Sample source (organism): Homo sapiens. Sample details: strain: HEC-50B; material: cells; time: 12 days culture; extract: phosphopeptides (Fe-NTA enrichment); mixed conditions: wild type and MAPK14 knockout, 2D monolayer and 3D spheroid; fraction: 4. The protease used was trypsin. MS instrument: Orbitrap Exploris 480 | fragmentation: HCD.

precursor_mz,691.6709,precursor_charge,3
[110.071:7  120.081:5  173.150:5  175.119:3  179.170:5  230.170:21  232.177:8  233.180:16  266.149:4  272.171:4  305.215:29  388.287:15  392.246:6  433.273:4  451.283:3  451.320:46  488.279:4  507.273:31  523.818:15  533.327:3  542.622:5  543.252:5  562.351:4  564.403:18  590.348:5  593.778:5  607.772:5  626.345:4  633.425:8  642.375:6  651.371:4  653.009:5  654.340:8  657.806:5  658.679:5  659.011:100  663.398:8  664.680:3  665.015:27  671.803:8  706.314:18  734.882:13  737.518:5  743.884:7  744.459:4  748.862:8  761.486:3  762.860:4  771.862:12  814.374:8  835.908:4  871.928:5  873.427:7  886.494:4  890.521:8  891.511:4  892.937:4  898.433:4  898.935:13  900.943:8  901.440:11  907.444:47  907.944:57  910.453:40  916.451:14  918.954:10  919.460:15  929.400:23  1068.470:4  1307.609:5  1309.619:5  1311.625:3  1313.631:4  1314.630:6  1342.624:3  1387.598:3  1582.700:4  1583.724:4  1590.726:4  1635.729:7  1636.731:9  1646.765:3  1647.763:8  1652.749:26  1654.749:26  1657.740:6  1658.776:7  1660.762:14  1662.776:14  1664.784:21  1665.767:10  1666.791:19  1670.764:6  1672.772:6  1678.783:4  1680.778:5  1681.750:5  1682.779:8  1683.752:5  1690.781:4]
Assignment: [+304.2071]-SDFC[+57.0215]DREQS[+79.9663]LK[+304.2071] [very high]
Mods: a TMTpro tag on the N-terminus, carbamidomethylation on C4, phosphorylation on S9 and a TMTpro tag on K11; Molecular formula: C72[13C]14H140N19[15N]4O31PS; Monoisotopic mass: 2071.9895 Da; Error: +0.7 ppm; Explained intensity: 34%; From protein: Semaphorin-4D (SEMA4D, Q92854); Position in protein: 780-790; Neutral mass: 2071.991 Da
Peaks accounted for: 451.320 -> y1 | 564.403 -> y2 | 1681.750 -> y10 | 392.246 -> b1 | 507.273 -> b2 | 654.340 -> b3 | 814.374 -> b4 | 929.400 -> b5 | 543.252 -> b6++ | 607.772 -> b7++ | 671.803 -> b8++ | 633.425 -> y3-H3PO4 | 761.486 -> y4-H3PO4 | 890.521 -> y5-H3PO4 | 523.818 -> y6-H3PO4++ | 734.882 -> y9-H3PO4++ | 1068.470 -> b6-NH3 | 706.314 -> b9-H3PO4++ | 762.860 -> b10-H3PO4++ | 626.345 -> a3 | 659.011 -> precursor-H3PO4+++ | 120.081 -> F immonium | 305.215 -> intact tag